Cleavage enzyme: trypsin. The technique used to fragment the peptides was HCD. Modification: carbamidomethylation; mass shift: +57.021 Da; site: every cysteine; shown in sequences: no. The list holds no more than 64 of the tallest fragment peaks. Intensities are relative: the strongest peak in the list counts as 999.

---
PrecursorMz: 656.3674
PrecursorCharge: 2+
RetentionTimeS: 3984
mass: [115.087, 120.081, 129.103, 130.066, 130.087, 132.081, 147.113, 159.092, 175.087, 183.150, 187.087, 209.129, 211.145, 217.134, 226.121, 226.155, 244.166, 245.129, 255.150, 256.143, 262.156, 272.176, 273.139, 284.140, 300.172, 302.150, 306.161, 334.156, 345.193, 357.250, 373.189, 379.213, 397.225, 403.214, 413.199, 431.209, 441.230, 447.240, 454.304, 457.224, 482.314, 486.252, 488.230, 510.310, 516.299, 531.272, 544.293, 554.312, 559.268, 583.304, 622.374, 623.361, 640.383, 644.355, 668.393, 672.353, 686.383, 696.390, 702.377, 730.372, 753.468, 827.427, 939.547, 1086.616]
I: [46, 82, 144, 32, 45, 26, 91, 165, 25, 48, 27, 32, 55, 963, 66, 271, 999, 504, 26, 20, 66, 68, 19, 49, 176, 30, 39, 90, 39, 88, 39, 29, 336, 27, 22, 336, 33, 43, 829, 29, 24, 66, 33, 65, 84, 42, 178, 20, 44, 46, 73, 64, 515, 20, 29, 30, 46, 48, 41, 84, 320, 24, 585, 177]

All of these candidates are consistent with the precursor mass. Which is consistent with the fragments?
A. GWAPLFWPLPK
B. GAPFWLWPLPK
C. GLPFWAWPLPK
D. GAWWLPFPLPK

B = GAPFWLWPLPK. b and y ion matches: 6 for A, 12 for B, 6 for C and 4 for D.

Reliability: 99%
Annotation: 244.166 [y2], 217.134 [internal-PF-CO], 454.304 [y4], 939.547 [y7], 640.383 [y5], 245.129 [internal-PF], 397.225 [internal-LWP], 431.209 [internal-PFW], 753.468 [y6], 226.155 [y2-H2O], 544.293 [internal-PFWL], 1086.616 [y8], 300.172 [internal-WL], 159.092 [imm. W], 129.103 [y1-H2O], 147.113 [y1], 334.156 [internal-FW], 357.250 [y3], 730.372 [internal-PFWLW], 120.081 [imm. F], 272.176 [internal-WL-CO], 226.121 [b3], 486.252 [internal-WLW], 510.310 [internal-LWPL], 623.361 [y5-NH3], 211.145 [internal-PL], 284.140 [internal-WP], 183.150 [internal-PL-CO], 583.304 [internal-WLWP], 130.087 [y1-NH3], 559.268 [b5], 447.240 [internal-FWL], 531.272 [a5], 345.193 [a4], 306.161 [internal-FW-CO], 373.189 [b4], 672.353 [b6], 827.427 [internal-PFWLWP], 644.355 [a6], 256.143 [internal-WP-CO]